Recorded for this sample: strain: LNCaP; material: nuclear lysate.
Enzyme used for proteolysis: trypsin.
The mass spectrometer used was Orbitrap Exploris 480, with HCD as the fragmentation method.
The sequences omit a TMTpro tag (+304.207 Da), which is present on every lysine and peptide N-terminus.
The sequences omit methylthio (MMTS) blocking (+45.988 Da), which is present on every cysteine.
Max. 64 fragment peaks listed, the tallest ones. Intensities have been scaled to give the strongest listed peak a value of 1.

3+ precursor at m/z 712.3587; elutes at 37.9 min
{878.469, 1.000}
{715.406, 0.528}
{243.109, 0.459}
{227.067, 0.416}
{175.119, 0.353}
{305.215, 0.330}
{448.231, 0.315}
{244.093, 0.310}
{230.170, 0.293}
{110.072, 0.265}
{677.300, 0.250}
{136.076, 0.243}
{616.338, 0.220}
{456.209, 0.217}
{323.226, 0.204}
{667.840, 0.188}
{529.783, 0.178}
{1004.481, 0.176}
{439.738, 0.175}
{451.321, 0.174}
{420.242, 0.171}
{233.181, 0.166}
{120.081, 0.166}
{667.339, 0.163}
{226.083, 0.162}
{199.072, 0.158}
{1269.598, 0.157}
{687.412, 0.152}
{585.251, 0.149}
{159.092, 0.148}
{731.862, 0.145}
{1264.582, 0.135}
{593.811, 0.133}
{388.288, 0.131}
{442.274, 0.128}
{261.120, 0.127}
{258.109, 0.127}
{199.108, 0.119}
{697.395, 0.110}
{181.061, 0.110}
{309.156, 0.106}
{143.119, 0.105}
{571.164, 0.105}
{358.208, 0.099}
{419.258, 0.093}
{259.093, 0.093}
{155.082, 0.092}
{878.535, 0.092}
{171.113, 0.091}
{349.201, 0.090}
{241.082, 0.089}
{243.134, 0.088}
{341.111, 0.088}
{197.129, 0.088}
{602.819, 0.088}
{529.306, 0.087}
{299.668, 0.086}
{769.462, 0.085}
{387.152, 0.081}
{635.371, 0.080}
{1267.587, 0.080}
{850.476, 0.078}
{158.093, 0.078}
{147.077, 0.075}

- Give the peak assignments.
  261.12: y2 +QN | 442.27: b1 +H | 529.31: b2 +S | 616.34: b3 +S | 715.41: b4 +V | 358.21: b4++ | 878.47: b5 +Y | 439.74: b5++ | 602.82: b8++ +PTQ | 667.34: b9++ +E | 731.86: b10++ +E | 243.11: y2-H2O | 244.09: y2-NH3 | 299.67: b3-H2O++ | 697.40: b4-H2O | 349.20: b4-H2O++ | 529.78: b7-H2O++ | 593.81: b8-H2O++ | 687.41: a4 | 850.48: a5 | 387.15: internal QEE | 456.21: internal PTQE | 585.25: internal PTQEE | 110.07: immonium H | 136.08: immonium Y | 305.22: tag ion | 667.84: b9++ M+1

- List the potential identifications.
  {"HSSVYPTQEELEAVQN": 0.90}